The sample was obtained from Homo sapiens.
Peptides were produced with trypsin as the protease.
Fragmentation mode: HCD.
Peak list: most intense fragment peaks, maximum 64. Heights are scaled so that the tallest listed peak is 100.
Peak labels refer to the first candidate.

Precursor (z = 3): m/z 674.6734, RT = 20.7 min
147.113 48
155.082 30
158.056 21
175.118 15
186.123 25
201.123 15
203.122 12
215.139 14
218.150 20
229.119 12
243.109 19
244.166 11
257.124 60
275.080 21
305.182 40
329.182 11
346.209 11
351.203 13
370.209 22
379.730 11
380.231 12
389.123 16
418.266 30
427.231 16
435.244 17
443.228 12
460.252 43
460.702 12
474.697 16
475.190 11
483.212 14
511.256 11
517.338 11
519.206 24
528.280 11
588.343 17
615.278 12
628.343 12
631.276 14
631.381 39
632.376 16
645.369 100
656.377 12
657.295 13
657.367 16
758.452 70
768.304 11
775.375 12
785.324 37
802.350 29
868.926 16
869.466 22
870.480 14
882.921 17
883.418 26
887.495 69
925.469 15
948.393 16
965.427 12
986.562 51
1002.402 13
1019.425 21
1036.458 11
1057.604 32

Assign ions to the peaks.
{"147.113": "y1 +K", "218.150": "y2 +A", "346.209": "y3 +Q", "460.252": "y4 +N", "588.343": "y5 +K", "645.369": "y6 +G", "758.452": "y7 +L", "379.730": "y7++", "887.495": "y8 +E", "986.562": "y9 +V", "1057.604": "y10 +A", "528.280": "b4", "802.350": "b6 +C(cam)N", "965.427": "b7 +Y", "483.212": "b7++", "1036.458": "b8 +A", "201.123": "y2-NH3", "329.182": "y3-NH3", "443.228": "y4-NH3", "628.343": "y6-NH3", "435.244": "y8-H2O++", "511.256": "b4-NH3", "785.324": "b6-NH3", "948.393": "b7-NH3", "474.697": "b7-NH3++", "1019.425": "b8-NH3", "186.123": "int(GK)", "229.119": "int(VE)", "243.109": "int(NQ)", "275.080": "int(NC(cam))", "389.123": "int(NC(cam)N)"}

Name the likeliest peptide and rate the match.
(carb)-KLENC(cam)NYAVELGKNQAK
Probability correct: 99%

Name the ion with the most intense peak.
The signal at m/z 645.369 is annotated y6: the last 6 residues (GKNQAK), charge 1+.